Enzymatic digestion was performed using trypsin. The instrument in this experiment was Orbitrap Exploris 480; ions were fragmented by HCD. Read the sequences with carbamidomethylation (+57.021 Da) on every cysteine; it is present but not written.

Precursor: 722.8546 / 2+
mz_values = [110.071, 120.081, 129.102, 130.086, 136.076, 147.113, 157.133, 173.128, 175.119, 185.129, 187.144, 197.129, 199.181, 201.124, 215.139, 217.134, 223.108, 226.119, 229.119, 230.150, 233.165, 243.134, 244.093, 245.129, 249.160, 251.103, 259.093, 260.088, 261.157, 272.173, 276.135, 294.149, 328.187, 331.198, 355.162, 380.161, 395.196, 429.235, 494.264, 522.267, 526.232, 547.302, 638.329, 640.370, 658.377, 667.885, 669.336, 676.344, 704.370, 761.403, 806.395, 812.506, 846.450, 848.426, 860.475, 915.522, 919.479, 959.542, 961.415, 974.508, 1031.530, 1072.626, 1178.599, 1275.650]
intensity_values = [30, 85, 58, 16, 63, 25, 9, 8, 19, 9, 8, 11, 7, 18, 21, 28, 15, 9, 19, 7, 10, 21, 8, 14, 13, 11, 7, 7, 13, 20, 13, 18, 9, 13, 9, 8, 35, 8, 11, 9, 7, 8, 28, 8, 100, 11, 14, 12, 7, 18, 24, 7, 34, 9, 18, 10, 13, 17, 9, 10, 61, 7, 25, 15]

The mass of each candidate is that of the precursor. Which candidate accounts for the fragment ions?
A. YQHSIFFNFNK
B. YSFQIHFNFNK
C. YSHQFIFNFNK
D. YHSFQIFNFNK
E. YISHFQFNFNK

B, i.e. YSFQIHFNFNK.

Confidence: high
Labelled peaks: {"147.113": "y1 +K", "261.157": "y2 +N", "522.267": "y4 +NF", "669.336": "y5 +F", "806.395": "y6 +H", "919.479": "y7 +I", "251.103": "b2 +YS", "526.232": "b4 +FQ", "129.102": "y1-H2O", "130.086": "y1-NH3", "380.161": "b3-H2O", "223.108": "a2", "110.071": "H immonium", "120.081": "F immonium", "136.076": "Y immonium"}